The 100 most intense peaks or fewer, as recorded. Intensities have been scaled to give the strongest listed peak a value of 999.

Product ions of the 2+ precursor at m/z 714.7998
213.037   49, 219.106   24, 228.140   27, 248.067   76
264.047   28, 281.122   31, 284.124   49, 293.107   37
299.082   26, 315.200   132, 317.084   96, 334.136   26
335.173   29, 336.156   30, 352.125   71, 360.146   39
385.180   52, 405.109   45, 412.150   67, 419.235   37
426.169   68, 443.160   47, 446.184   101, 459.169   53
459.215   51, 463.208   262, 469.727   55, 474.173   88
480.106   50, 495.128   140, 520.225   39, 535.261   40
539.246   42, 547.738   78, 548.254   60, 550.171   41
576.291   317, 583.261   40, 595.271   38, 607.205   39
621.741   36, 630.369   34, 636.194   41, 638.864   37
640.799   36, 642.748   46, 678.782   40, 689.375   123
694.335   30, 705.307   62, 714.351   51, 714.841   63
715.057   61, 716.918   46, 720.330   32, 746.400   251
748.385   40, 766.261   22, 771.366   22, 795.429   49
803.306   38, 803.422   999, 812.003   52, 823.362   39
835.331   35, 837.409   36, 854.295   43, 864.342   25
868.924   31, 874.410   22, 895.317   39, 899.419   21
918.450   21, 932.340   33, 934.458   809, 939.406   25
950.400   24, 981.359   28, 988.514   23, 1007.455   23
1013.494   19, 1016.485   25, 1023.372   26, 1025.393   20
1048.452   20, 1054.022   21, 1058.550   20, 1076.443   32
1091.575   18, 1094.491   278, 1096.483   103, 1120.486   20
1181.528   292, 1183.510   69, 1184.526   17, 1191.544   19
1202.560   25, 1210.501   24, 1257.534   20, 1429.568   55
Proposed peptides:
1) SC(cam)SC(cam)MGGIIQC(cam)R (99%)
Formula: C53H93N19O19S4
Calculated mass: 1427.5778 Da
Share of listed intensity explained: 53%
Bond coverage: 8 of 11
Protein's organism: Mus musculus
Precursor neutral mass: 1427.585 Da
Order not shown by the fragments: S1-C2, Q10-R12
Peaks accounted for: 463.208 y3 | 576.291 y4 | 689.375 y5 | 746.400 y6 | 803.422 y7 | 934.458 y8 | 1094.491 y9 | 547.738 y9++ | 1181.528 y10 | 248.067 b2 | 495.128 b4 | 446.184 y3-NH3 | 459.215 y8-NH3++ | 1076.443 b10-H2O

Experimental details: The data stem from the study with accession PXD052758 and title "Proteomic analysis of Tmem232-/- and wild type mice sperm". The sample comes from Mus musculus. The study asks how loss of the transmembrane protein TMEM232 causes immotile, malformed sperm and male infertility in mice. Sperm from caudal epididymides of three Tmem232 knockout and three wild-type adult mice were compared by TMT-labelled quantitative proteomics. Recorded for this sample: material: sperm from caudal epididymis; time: 8 weeks old; multiplexed genotypes: Tmem232 knockout and wild type. Protein cleavage by trypsin. Tandem mass spectra were obtained on timsTOF Pro. Charge deconvolution was applied to those fragments whose charge was readable.